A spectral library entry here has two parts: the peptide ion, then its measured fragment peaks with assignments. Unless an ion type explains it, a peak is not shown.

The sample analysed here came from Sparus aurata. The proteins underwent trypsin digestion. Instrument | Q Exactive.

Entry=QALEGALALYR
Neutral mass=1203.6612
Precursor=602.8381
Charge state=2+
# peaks
pk 84.045 16 = imm(E-H2O), pk 86.097 100 = imm(L/I), pk 101.071 9 = a1+,
pk 102.055 14 = imm(E), pk 136.075 18 = imm(Y), pk 172.107 13 = a2+,
pk 175.118 17 = y1+, pk 182.092 16 = b2-H2O+, pk 183.076 5 = b2-NH3+,
pk 200.102 12 = b2+, pk 215.138 7 = internal LE-CO, pk 243.133 5 = internal LE,
pk 249.158 5 = internal LY-CO, pk 277.153 5 = internal LY, pk 296.159 9 = b3-NH3+,
pk 300.154 5 = internal LEG, pk 313.185 9 = b3+, pk 338.181 7 = y2+,
pk 451.264 5 = y3+, pk 522.302 10 = y4+, pk 593.830 21 = precursor-H2O++,
pk 635.384 11 = y5+, pk 706.421 5 = y6+, pk 763.442 32 = y7+,
pk 892.484 21 = y8+, pk 1005.567 20 = y9+
$$$$
Confidence in the match: secure

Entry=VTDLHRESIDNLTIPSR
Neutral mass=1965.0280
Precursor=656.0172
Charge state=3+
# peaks
pk 173.128 30 = a2+, pk 175.118 27 = y1+, pk 183.112 10 = b2-H2O+,
pk 187.143 17 = internal LT-CO, pk 201.122 24 = b2+, pk 215.138 10 = internal LT,
pk 298.139 17 = b3-H2O+, pk 316.149 16 = b3+, pk 342.176 16 = y3-NH3+,
pk 359.202 49 = y3+, pk 469.736 12 = b8++, pk 472.286 31 = y4+,
pk 573.333 100 = y5+, pk 583.792 23 = b10++, pk 632.304 8 = b11-NH3++,
pk 640.811 34 = b11++, pk 686.415 15 = y6+, pk 697.355 9 = b12++,
pk 700.875 13 = y12++, pk 738.872 10 = b13-H2O++, pk 769.405 27 = y13++,
pk 800.459 28 = y7+, pk 825.946 18 = y14++, pk 874.947 13 = y15-NH3++,
pk 883.459 38 = y15++, pk 915.486 21 = y8+, pk 933.982 30 = y16++,
pk 1166.577 10 = b10+, pk 1280.610 9 = b11+
$$$$
Confidence in the match: secure

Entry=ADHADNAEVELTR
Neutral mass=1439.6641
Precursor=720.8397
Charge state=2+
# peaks
pk 102.055 16 = imm(E), pk 110.071 100 = imm(H), pk 175.118 31 = y1+,
pk 209.102 23 = internal HA, pk 253.092 10 = internal DH, pk 306.118 41 = b3-H2O+,
pk 324.129 87 = b3+, pk 389.249 16 = y3+, pk 395.165 23 = b4+,
pk 510.191 14 = b5+, pk 518.291 10 = y4+, pk 617.357 13 = y5+,
pk 619.296 10 = y11-NH3++, pk 627.804 60 = y11++, pk 685.316 13 = y12++,
pk 711.828 13 = precursor-H2O++, pk 746.399 15 = y6+, pk 817.434 19 = y7+,
pk 931.477 38 = y8+, pk 1046.507 70 = y9+, pk 1117.541 73 = y10+
$$$$
Confidence in the match: secure